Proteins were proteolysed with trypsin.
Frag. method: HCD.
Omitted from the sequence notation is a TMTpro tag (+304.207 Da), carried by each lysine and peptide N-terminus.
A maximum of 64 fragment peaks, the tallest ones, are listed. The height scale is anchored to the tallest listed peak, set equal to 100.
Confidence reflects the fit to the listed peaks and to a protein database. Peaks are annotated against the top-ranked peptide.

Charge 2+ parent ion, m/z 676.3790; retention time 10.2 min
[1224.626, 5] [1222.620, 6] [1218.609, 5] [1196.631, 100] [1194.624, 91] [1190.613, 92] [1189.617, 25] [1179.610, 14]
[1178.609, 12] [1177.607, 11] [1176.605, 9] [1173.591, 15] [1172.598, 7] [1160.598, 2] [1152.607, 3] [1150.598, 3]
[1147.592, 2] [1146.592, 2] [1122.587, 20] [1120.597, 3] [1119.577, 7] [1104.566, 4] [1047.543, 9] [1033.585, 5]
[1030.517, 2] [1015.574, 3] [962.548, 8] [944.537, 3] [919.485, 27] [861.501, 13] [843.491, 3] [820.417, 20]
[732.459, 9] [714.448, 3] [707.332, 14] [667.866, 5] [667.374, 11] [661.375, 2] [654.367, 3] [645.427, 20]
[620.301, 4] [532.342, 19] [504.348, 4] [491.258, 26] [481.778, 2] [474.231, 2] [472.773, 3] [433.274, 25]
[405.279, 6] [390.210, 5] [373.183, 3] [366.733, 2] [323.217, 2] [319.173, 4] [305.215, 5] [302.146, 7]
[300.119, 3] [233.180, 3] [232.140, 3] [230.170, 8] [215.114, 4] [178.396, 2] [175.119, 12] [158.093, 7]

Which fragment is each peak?
175.119 y1 | 232.140 y2 | 319.173 y3 | 390.210 y4 | 491.258 y5 | 620.301 y6 | 707.332 y7 | 820.417 y8 | 919.485 y9 | 433.274 b1 | 532.342 b2 | 645.427 b3 | 732.459 b4 | 861.501 b5 | 962.548 b6 | 1033.585 b7 | 158.093 y1-NH3 | 215.114 y2-NH3 | 302.146 y3-NH3 | 373.183 y4-NH3 | 474.231 y5-NH3 | 714.448 b4-H2O | 843.491 b5-H2O | 944.537 b6-H2O | 1015.574 b7-H2O | 405.279 a1 | 504.348 a2 | 667.374 parent-H2O++ | 667.866 parent-NH3++ | 305.215 cleaved tag

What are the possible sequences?
QVLSETASGR, very high, 99%

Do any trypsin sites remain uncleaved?
Missed cleavages: none.

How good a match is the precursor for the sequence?
The mass error is +0.5 ppm, as the calculated m/z is 676.3787.

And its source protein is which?
Protein PBP4 (PBP4, Q07362), residues 143 to 152.